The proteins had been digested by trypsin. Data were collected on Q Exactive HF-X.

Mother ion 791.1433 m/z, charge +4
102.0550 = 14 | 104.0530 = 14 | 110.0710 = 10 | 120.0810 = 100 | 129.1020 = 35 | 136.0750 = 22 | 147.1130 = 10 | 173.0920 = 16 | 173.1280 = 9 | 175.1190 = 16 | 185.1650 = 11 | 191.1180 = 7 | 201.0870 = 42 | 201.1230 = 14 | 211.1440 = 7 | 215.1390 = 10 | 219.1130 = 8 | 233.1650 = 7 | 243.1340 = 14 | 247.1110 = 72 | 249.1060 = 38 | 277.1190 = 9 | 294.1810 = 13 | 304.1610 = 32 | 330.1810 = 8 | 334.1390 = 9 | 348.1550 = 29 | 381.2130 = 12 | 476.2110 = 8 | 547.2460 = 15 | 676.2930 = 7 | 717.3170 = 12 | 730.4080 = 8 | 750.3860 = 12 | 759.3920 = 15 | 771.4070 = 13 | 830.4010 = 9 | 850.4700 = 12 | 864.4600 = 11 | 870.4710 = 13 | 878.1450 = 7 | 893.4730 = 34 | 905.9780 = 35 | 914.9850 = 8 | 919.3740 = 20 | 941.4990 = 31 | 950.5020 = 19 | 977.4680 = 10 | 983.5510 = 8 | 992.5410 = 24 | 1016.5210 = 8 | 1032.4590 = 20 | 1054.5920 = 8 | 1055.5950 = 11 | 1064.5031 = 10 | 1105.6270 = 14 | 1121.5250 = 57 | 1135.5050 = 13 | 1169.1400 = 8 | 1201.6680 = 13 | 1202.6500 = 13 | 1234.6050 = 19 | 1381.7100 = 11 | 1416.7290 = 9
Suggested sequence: (fo)-TILQMSLDHHIVTPLTAMVIENEAGDER
Confidence: outside chance
Competing matches: TILQMS(fo)LDHHIVTPLTAMVIENEAGDER [outside chance]; T(fo)ILQMSLDHHIVTPLTAMVIENEAGDER [outside chance]
These differ only in where the modification sits.
Neutral mass: 3160.544 Da
Peaks accounted for (first sequence):
102.0550 = 14 [a1] | 104.0530 = 14 [imm(M)] | 110.0710 = 10 [imm(H)] | 120.0810 = 100 [none] | 129.1020 = 35 [none] | 136.0750 = 22 [none] | 147.1130 = 10 [none] | 173.0920 = 16 [none] | 173.1280 = 9 [none] | 175.1190 = 16 [y1] | 185.1650 = 11 [none] | 191.1180 = 7 [none] | 201.0870 = 42 [none] | 201.1230 = 14 [none] | 211.1440 = 7 [none] | 215.1390 = 10 [a2] | 219.1130 = 8 [none] | 233.1650 = 7 [none] | 243.1340 = 14 [b2] | 247.1110 = 72 [none] | 249.1060 = 38 [none] | 277.1190 = 9 [none] | 294.1810 = 13 [none] | 304.1610 = 32 [y2] | 330.1810 = 8 [none] | 334.1390 = 9 [none] | 348.1550 = 29 [none] | 381.2130 = 12 [none] | 476.2110 = 8 [y4] | 547.2460 = 15 [y5] | 676.2930 = 7 [y6] | 717.3170 = 12 [none] | 730.4080 = 8 [none] | 750.3860 = 12 [b13-H2O++] | 759.3920 = 15 [b13++] | 771.4070 = 13 [none] | 830.4010 = 9 [none] | 850.4700 = 12 [none] | 864.4600 = 11 [b15++] | 870.4710 = 13 [none] | 878.1450 = 7 [none] | 893.4730 = 34 [none] | 905.9780 = 35 [b16-H2O++] | 914.9850 = 8 [b16++] | 919.3740 = 20 [y8] | 941.4990 = 31 [b17-H2O++] | 950.5020 = 19 [b17++] | 977.4680 = 10 [none] | 983.5510 = 8 [none] | 992.5410 = 24 [none] | 1016.5210 = 8 [none] | 1032.4590 = 20 [y9] | 1054.5920 = 8 [none] | 1055.5950 = 11 [none] | 1064.5031 = 10 [none] | 1105.6270 = 14 [none] | 1121.5250 = 57 [none] | 1135.5050 = 13 [none] | 1169.1400 = 8 [none] | 1201.6680 = 13 [none] | 1202.6500 = 13 [none] | 1234.6050 = 19 [none] | 1381.7100 = 11 [none] | 1416.7290 = 9 [b12]